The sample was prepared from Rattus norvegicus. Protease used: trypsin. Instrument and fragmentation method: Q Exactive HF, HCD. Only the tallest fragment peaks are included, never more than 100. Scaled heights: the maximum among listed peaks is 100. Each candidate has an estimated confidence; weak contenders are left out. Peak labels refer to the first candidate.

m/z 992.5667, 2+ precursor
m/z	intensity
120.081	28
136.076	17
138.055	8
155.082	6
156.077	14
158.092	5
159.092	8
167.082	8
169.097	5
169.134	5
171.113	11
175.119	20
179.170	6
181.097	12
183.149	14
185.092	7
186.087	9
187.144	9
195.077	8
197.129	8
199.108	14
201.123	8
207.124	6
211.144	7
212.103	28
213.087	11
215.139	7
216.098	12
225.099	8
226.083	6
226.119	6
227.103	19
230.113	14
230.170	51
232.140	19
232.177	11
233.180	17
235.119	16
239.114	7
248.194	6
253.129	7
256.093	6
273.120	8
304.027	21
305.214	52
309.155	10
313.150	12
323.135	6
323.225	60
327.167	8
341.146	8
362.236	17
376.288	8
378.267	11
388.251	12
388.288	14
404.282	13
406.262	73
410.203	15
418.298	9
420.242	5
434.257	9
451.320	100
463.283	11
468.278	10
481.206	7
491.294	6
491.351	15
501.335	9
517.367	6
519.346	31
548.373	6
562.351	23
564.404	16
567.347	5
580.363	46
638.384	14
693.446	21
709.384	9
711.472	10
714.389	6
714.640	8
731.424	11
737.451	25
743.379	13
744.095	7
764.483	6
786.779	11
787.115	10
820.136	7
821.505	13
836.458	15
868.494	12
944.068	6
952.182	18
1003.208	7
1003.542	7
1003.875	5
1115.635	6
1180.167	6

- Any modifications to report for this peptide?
  Yes - a TMTpro tag on the N-terminus and a TMTpro tag on K12.

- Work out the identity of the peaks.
  immonium F 120.08; intact tag 305.21; internal PDQ 341.15; a1 378.27; b1 406.26; y1 451.32; a2 491.35; b2-H2O 501.34; b2 519.35; y2 564.40; y3 711.47; b4 731.42

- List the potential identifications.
  1. (+304.21)-TLPDQGLDEFLK(+304.21) [0.99]

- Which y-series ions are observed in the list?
  y1, y2 and y3.

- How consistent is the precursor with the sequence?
  Expected m/z 992.5660; deviation +0.7 ppm.

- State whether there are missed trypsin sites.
  There are none.

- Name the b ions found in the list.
  b1, b2 and b4.